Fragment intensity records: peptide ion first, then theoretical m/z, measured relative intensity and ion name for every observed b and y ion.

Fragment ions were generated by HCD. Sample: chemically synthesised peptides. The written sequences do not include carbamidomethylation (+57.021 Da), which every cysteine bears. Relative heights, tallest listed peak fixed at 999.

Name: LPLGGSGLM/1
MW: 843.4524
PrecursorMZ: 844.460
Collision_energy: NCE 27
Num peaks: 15
150.058 19 y(1)
211.144 295 b(2)
263.142 38 y(2)
320.164 29 y(3)
324.228 129 b(3)
381.250 223 b(4)
407.196 33 y(4)
438.271 225 b(5)
464.217 45 y(5)
521.239 358 y(6)
525.303 317 b(6)
582.325 686 b(7)
634.323 150 y(7)
695.409 993 b(8)
731.376 999 y(8)

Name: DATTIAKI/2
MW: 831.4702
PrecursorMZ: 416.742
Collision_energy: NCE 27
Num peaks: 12
132.102 572 y(1)
187.071 999 b(2)
260.197 691 y(2)
288.119 215 b(3)
323.710 92 y(6)++
331.234 667 y(3)
351.195 73 b(7)++
359.229 68 y(7)++
444.318 694 y(4)
545.366 850 y(5)
646.413 915 y(6)
701.383 182 b(7)

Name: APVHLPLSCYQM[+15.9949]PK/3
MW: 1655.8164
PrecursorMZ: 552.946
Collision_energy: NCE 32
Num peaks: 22
147.113 39 y(1)
169.097 87 b(2)
244.166 335 y(2)
259.658 29 b(5)++
308.184 376 b(6)++
341.665 36 y(5)++
364.726 74 b(7)++
391.201 332 y(3)
405.224 228 b(4)
408.242 75 b(8)++
421.680 162 y(6)++
518.309 999 b(5)
570.265 37 y(9)++
615.361 200 b(6)
682.323 897 y(5)
728.445 226 b(7)
815.477 131 b(8)
842.354 443 y(6)
929.386 578 y(7)
975.508 72 b(9)
1042.470 63 y(8)
1139.522 143 y(9)

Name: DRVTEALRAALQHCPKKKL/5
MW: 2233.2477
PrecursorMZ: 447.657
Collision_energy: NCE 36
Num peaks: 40
132.102 162 y(1)
236.629 134 b(4)++
260.197 370 y(2)
272.135 889 b(2)
301.151 21 b(5)++
304.181 66 y(7)+++
307.223 41 y(5)++
314.510 17 b(8)+++
336.669 11 b(6)++
338.189 18 b(9)+++
371.204 618 b(3)
384.562 20 y(9)+++
387.239 144 y(6)++
388.292 149 y(3)
442.249 24 b(12)+++
455.768 569 y(7)++
471.262 218 b(8)++
472.251 480 b(4)
483.954 50 y(12)+++
487.936 29 b(13)+++
506.780 249 b(9)++
516.387 37 y(4)
519.797 105 y(8)++
521.649 186 y(13)+++
542.299 999 b(10)++
545.328 524 y(14)+++
576.340 82 y(9)++
588.342 294 y(15)+++
598.841 502 b(11)++
601.294 247 b(5)
613.440 371 y(5)
622.024 48 y(16)+++
647.377 32 y(11)++
659.027 48 b(17)+++
662.870 223 b(12)++
672.331 46 b(6)
725.427 101 y(12)++
731.400 42 b(13)++
773.470 116 y(6)
910.529 32 y(7)

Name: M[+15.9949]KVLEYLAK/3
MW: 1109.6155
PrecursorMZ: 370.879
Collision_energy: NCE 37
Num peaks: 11
147.113 999 y(1)
166.121 21 y(3)++
218.150 963 y(2)
276.138 288 b(2)
331.234 368 y(3)
375.206 406 b(3)
488.290 87 b(4)
494.297 130 y(4)
617.333 37 b(5)
623.340 36 y(5)
736.424 20 y(6)

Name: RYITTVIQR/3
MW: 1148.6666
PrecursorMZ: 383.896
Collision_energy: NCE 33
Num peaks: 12
175.119 596 y(1)
208.634 20 y(3)++
303.178 414 y(2)
320.172 375 b(2)
416.262 999 y(3)
433.256 272 b(3)
515.330 392 y(4)
534.303 150 b(4)
616.378 166 y(5)
635.351 265 b(5)
717.425 24 y(6)
734.420 65 b(6)

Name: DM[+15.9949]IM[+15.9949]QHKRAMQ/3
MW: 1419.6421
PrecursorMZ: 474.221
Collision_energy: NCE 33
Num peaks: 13
147.076 420 y(1)
263.070 314 b(2)
278.117 35 y(2)
349.154 33 y(3)
385.708 115 y(6)++
449.737 83 y(7)++
505.255 126 y(4)
523.255 552 y(8)++
579.797 999 y(9)++
633.350 180 y(5)
653.315 337 y(10)++
770.409 103 y(6)
898.468 77 y(7)

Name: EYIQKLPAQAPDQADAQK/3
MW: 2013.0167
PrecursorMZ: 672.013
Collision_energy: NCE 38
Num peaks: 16
147.113 308 y(1)
275.171 99 y(2)
293.113 422 b(2)
346.208 309 y(3)
388.183 234 y(7)++
406.197 38 b(3)
436.709 486 y(8)++
461.235 259 y(4)
472.228 26 y(9)++
532.273 259 y(5)
660.331 291 y(6)
775.358 407 y(7)
872.411 999 y(8)
943.448 262 y(9)
1142.544 33 y(11)
1239.596 146 y(12)

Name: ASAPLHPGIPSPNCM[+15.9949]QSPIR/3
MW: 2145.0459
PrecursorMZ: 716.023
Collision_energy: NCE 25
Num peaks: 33
159.076 48 b(2)
175.119 60 y(1)
230.114 14 b(3)
385.256 135 y(3)
422.737 21 b(9)++
454.210 110 y(7)++
471.264 45 b(10)++
472.288 106 y(4)
514.780 59 b(11)++
559.758 999 y(9)++
563.306 13 b(12)++
577.309 159 b(6)
600.346 83 y(5)
603.274 45 y(10)++
620.328 20 b(13)++
651.800 470 y(11)++
700.343 41 b(14)++
747.382 102 y(6)
773.861 24 b(15)++
785.379 208 y(14)++
837.890 22 b(16)++
844.468 424 b(9)
881.406 20 b(17)++
907.412 156 y(7)
958.977 265 y(17)++
994.496 130 y(18)++
1021.455 84 y(8)
1028.552 340 b(11)
1038.012 50 y(19)++
1118.508 195 y(9)
1205.540 57 y(10)
1239.648 63 b(13)
1302.593 67 y(11)